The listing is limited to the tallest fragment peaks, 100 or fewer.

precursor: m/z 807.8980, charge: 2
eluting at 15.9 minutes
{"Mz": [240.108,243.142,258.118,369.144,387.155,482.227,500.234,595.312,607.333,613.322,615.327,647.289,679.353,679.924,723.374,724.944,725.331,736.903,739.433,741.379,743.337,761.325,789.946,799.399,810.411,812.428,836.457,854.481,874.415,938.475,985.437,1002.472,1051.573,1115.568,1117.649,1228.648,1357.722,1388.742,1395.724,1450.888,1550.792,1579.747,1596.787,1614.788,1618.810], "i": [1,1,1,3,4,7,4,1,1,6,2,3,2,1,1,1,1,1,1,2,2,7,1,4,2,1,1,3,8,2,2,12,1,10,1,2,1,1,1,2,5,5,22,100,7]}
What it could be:
#1 EQELLQLNSM(ox)HEK	0.99
Calculated mass: 1613.7719 Da
Share of listed intensity explained: 74%
Backbone bonds with an ion: 7 of 12
Residues the ladder does not order: E1-Q2, S9-K13
Matched peaks: 1614.79 is parent; 1002.47 is y8; 1115.57 is y9; 874.42 is y7; 761.33 is y6; 482.23 is b4-H2O; 613.32 is b5; 500.23 is b4; 387.16 is b3; 799.40 is parent-NH3^2+; 369.14 is b3-H2O; 854.48 is b7; 647.29 is y5; 1228.65 is y10; 985.44 is y8-NH3; 741.38 is b6; 810.41 is y7-CH4SO; 938.48 is y8-CH4SO; 679.35 is y11^2+; 595.31 is b5-H2O; 723.37 is b6-H2O; 836.46 is b7-H2O

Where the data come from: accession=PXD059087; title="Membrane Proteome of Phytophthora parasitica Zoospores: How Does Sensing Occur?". Species: Phytophthora nicotianae. Sample details: material: zoospore flagella membrane fraction; time: zoospore stage; medium: V8 liquid medium, then 2% water agar for 7 days, zoospores released in water; extract: membrane-enriched (Mem-PER), SDS-PAGE gel band in-gel tryptic digest. The protease here was trypsin. Run on timsTOF Pro.